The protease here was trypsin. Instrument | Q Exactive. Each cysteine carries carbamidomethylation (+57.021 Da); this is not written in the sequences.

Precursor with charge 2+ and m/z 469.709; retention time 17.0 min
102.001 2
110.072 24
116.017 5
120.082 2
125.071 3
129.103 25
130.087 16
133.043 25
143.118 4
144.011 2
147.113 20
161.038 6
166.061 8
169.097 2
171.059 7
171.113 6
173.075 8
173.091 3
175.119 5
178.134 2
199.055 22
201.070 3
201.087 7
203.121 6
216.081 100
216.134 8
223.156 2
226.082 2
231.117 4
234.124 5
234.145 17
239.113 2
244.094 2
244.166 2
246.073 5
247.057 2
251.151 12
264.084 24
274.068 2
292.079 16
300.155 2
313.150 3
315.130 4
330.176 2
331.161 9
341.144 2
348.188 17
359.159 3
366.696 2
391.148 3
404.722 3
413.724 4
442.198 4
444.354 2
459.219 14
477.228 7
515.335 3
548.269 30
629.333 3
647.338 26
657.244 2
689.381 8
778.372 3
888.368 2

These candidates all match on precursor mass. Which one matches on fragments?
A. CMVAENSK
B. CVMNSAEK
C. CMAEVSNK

Best fit: A
The number of matched b and y ions is 9 for A, 4 for B and 5 for C.

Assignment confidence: 99%
Fragment assignments: 147.11 y1, 234.15 y2, 348.19 y3, 477.23 y4, 548.27 y5, 647.34 y6, 778.37 y7, 292.08 b2, 391.15 b3, 129.10 y1-H2O, 130.09 y1-NH3, 216.13 y2-H2O, 330.18 y3-H2O, 331.16 y3-NH3, 459.22 y4-H2O, 274.07 b2-H2O, 133.04 a1, 264.08 a2, 143.12 int(VA-CO), 171.11 int(VA), 173.09 int(AE-CO), 201.09 int(AE), 203.12 int(MV-CO), 226.08 int(EN-H2O), 231.12 int(MV), 244.09 int(EN), 300.16 int(VAE), 315.13 int(AEN)